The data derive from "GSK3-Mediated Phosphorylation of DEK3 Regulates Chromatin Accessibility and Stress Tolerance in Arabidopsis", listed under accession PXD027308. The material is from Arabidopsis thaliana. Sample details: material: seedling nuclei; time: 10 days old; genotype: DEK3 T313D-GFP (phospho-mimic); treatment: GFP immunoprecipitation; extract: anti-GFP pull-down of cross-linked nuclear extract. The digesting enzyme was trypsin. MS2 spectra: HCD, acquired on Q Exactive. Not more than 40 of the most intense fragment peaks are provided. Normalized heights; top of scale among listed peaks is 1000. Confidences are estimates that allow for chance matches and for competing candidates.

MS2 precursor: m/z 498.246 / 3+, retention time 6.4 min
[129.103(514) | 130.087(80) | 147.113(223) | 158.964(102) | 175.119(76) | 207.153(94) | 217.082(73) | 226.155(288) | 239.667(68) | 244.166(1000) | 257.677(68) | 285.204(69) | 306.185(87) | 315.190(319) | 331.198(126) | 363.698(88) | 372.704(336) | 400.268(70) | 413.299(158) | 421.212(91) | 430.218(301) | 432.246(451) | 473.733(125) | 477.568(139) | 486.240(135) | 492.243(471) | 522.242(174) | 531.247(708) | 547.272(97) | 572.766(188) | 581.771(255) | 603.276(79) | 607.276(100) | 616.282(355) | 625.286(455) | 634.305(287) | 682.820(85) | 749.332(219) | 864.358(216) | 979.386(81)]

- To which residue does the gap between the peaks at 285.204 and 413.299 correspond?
  That is a gap of 128.095, so it matches lysine (K) (residue mass 128.095).

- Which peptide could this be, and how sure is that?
  RKKTDDDSDTSPK - almost certain

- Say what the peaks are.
  - 244.166: y(2)
- 531.247: b(9) 2+
- 129.103: y(1)-H2O
- 492.243: prec-H2O 3+
- 625.286: b(11) 2+
- 432.246: y(4)
- 372.704: b(6) 2+
- 315.190: b(5) 2+
- 430.218: b(7) 2+
- 226.155: y(2)-H2O
- 634.305: y(6)
- 581.771: b(10) 2+
- 147.113: y(1)
- 749.332: y(7)
- 864.358: y(8)
- 572.766: b(10)-H2O 2+
- 522.242: b(9)-H2O 2+
- 413.299: b(3)
- 331.198: y(3)
- 473.733: b(8) 2+
- 547.272: y(5)
- 207.153: b(3) 2+
- 421.212: b(7)-H2O 2+
- 363.698: b(6)-H2O 2+
- 306.185: b(5)-H2O 2+
- 979.386: y(9)
- 130.087: y(1)-NH3
- 217.082: int(TD)
- 285.204: b(2)
- 257.677: b(4) 2+

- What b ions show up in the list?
  b2, b3, b4, b5, b6, b7, b8, b9, b10 and b11.